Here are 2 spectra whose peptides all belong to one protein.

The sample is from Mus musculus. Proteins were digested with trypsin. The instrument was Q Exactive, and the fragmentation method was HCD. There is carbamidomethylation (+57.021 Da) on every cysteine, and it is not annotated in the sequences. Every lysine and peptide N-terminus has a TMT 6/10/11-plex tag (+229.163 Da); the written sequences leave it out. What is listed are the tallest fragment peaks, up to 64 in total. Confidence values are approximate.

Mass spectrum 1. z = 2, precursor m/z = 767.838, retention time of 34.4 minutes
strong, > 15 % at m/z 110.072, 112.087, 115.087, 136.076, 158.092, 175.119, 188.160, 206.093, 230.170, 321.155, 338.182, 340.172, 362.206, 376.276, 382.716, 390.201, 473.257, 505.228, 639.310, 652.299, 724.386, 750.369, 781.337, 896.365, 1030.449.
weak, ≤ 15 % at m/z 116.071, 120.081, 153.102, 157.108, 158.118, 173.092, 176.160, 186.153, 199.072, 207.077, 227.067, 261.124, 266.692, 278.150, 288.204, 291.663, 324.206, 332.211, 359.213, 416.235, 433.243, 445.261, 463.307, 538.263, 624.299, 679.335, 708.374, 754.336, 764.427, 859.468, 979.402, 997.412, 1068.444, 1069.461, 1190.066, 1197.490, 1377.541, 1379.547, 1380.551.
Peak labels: y1 at 175.119, y2 at 338.182, y4 at 538.263, y5 at 639.310, y6 at 754.336, y8 at 1030.449, b1 at 390.201, b2 at 505.228, b3 at 652.299, b4 at 781.337, b5 at 896.365, b6 at 997.412, b7 at 1068.444, b8 at 1197.490, y1-H2O at 157.108, y1-NH3 at 158.092, y2-NH3 at 321.155, b6-H2O at 979.402, a1 at 362.206, a3 at 624.299, internal TA at 173.092, imm R-NH3 at 112.087, imm F at 120.081, imm Y at 136.076, whole tag at 230.170
Rank 1: CDFEDTAQ[Deamidated]YR
Match confidence: 99%

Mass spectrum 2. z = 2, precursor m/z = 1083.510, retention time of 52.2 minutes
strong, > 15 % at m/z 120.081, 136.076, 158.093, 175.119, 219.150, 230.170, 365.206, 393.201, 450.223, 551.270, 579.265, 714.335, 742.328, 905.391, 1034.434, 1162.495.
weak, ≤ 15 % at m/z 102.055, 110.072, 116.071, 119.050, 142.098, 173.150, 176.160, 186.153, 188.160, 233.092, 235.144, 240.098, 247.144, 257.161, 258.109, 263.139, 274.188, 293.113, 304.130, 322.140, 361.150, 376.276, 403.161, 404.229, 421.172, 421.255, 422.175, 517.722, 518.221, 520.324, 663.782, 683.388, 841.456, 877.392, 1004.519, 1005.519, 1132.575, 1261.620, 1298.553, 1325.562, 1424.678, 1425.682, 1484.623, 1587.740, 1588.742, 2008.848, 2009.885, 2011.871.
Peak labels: y1 at 175.119, y2 at 274.188, y3 at 421.255, y4 at 520.324, y5 at 683.388, y7 at 841.456, y8 at 1004.519, y9 at 1132.575, y10 at 1261.620, y11 at 1424.678, y12 at 1587.740, b1 at 393.201, b2 at 450.223, b3 at 579.265, b4 at 742.328, b5 at 905.391, b6 at 1034.434, b7 at 1162.495, b8 at 1325.562, y1-NH3 at 158.093, y2-NH3 at 257.161, y3-NH3 at 404.229, a1 at 365.206, a3 at 551.270, a4 at 714.335, a5 at 877.392, internal VF-CO at 219.150, internal YV-CO at 235.144, internal EQ-H2O at 240.098, internal VF at 247.144, internal EQ at 258.109, internal YV at 263.139, internal EY at 293.113, internal YSA-H2O at 304.130, internal YSA at 322.140, internal YEQ-H2O at 403.161, internal YEQ at 421.172, imm E at 102.055, imm F at 120.081, imm Y at 136.076, whole tag at 230.170, y8 13C at 1005.519, y11 13C at 1425.682, y12 13C at 1588.742
Rank 1: M[Dioxidation]GEYYEQYSAYVFVR
Match confidence: 90%

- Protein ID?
  Myomesin-1 (Myom1, Q62234).